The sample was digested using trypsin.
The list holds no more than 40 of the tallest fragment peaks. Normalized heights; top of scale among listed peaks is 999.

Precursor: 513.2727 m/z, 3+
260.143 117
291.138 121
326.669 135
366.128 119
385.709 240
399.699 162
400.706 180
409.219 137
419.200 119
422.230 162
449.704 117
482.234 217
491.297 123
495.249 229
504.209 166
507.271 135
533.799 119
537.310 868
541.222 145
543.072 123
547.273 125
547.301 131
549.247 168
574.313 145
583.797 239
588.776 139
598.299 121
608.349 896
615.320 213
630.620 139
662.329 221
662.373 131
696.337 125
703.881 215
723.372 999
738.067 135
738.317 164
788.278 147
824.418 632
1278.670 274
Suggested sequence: MKIQNVTDASFRK
Confidence: 0.99
PTMs: none; Theoretical neutral mass: 1536.8082 Da; Share of listed intensity explained: 49%
Annotated peaks: y4 at 537.310; y5 at 608.349; y6 at 723.372; y7 at 824.418; y11 at 1278.670; y12++ at 703.881; b2 at 260.143; b5 at 615.320; b5-NH3 at 598.299; precursor-H2O+++ at 507.271